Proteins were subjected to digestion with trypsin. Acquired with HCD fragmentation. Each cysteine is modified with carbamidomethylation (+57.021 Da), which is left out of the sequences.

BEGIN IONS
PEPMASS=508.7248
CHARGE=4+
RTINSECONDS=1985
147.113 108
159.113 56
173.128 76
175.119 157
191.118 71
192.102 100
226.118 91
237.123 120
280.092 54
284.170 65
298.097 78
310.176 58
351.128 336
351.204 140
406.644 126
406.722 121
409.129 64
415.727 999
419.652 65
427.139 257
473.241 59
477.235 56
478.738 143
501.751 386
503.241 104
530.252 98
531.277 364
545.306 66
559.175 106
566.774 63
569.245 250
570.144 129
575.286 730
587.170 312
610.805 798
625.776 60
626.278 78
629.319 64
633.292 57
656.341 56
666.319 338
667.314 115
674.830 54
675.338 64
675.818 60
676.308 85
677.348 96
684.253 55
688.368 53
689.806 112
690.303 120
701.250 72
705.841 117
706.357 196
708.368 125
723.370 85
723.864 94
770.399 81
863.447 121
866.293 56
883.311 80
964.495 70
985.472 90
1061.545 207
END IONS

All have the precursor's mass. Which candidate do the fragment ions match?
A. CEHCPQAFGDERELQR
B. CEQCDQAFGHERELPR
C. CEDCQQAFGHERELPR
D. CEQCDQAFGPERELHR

It's A: CEHCPQAFGDERELQR.

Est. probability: 0.99
Marked peaks: 175.12: y1; 226.12: int. PQ; 298.10: int. HC; 351.20: y5²⁺; 406.64: b6²⁺; 406.72: y6-H2O²⁺; 409.13: b3-H2O; 415.73: y6²⁺; 427.14: b3; 473.24: y7²⁺; 501.75: y8²⁺; 545.31: y4; 559.18: a4; 566.77: y9-NH3²⁺; 575.29: y9²⁺; 587.17: b4; 610.81: y10²⁺; 666.32: y11-NH3²⁺; 674.83: y11²⁺; 866.29: b7-NH3; 883.31: b7; 985.47: y8-NH3